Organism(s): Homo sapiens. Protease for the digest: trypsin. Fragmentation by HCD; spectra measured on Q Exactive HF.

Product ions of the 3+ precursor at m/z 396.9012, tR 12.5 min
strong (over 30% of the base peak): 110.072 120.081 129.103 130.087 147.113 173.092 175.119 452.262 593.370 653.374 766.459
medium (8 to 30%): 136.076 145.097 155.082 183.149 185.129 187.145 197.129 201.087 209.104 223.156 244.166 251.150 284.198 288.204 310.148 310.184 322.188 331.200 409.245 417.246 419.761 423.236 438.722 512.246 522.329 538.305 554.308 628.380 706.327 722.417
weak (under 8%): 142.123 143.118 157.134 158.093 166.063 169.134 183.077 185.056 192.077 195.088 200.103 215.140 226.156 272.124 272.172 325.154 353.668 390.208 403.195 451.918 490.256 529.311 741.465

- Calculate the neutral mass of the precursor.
  The expression (m/z − 1.00728) × 3 evaluates to 1187.682 Da.

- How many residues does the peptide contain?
  Peptide length = 10 residues.

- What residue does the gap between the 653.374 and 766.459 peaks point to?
  Subtraction gives 113.085, which matches the residue mass of leucine or isoleucine (L/I) (113.084).

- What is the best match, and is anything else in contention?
  ITAHLVHELR
Assignment confidence: near certain, 99%
Alternative assignments: nothing close

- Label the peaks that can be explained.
  110.072,immonium H
158.093,y1-NH3
175.119,y1
187.145,a2
197.129,b2-H2O
215.140,b2
288.204,y2
322.188,int(AHL)
417.246,y3
423.236,b4
452.262,y7^2
538.305,y9^2
554.308,y4
653.374,y5
766.459,y6

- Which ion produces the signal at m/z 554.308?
  m/z 554.308: y4, the last 4 residues (HELR), charge 1+.

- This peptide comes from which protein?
  3-ketoacyl-CoA thiolase, mitochondrial (ACAA2, P42765), residues 361 to 370.

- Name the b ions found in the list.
  b2 and b4.

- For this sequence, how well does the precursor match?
  From the calculated m/z, 396.8998, an error of +3.6 ppm follows.